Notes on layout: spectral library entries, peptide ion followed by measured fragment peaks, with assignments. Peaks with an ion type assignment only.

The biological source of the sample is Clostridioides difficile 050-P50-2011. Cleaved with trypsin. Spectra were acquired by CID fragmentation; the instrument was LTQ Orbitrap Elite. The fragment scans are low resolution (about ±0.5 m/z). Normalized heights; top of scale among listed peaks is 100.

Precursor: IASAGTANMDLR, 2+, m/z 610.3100
288.2 10 y2
601.3 100 parent-H2O++
648.4 5 y5
719.4 10 y6
820.5 8 y7
859.5 4 y8-H2O
877.4 17 y8
878.5 5 y8 isotope
915.5 6 b10-NH3
Assignment confidence: 99%

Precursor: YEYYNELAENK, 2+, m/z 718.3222
261.2 9 y2
265.2 19 a2
293.1 35 b2
372.3 7 y3-H2O
390.3 12 y3
456.2 24 b3
461.3 35 y4
557.3 6 y5-NH3
572.5 36 y9++
574.3 21 y5
591.2 7 a4
619.4 12 b4
703.4 20 y6
704.5 8 y6 isotope
799.6 6 y7-H2O
817.6 34 y7
818.6 11 y7 isotope
862.4 8 b6
975.5 15 b7
980.6 45 y8
981.7 20 y8 isotope
1029.5 6 b8-NH3
1046.6 10 b8
1047.6 5 b8 isotope
1143.6 100 y9
1144.6 58 y9 isotope
1175.6 10 b9
1176.6 6 b9 isotope
1272.7 7 y10
Assignment confidence: 99%